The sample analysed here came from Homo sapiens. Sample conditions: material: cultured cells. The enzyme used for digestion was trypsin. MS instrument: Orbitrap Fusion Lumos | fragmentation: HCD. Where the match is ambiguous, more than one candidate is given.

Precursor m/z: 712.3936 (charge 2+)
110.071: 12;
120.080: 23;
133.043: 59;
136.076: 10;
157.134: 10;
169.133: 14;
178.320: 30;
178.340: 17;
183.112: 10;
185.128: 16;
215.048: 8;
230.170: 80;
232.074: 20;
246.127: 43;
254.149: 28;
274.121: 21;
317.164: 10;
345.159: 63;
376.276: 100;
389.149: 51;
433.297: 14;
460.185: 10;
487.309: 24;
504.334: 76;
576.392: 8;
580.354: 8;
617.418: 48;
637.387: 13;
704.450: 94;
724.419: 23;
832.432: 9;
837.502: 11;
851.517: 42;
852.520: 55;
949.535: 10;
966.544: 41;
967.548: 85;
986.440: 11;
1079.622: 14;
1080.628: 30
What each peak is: 120.080 (immonium F), 133.043 (immonium C(cam)), 157.134 (a2), 185.128 (b2), 230.170 (tag ion), 232.074 (int AC[Carbamidomethyl]), 246.127 (int C[Carbamidomethyl]L-CO), 274.121 (int C[Carbamidomethyl]L), 317.164 (a3), 345.159 (b3), 376.276 (y1), 389.149 (int C[Carbamidomethyl]LD), 460.185 (int AC[Carbamidomethyl]LD), 487.309 (y2-NH3), 504.334 (y2), 617.418 (y3), 704.450 (y4), 851.517 (y5), 966.544 (y6), 1079.622 (y7)
Best candidate: IAC[Carbamidomethyl]LDFSLQK[TMT6plex]
Estimated confidence: confident, 99%
Runners-up: none
Molecular formula: C61[13C]4H107N14[15N]O18S
Mass error: -1.2 ppm
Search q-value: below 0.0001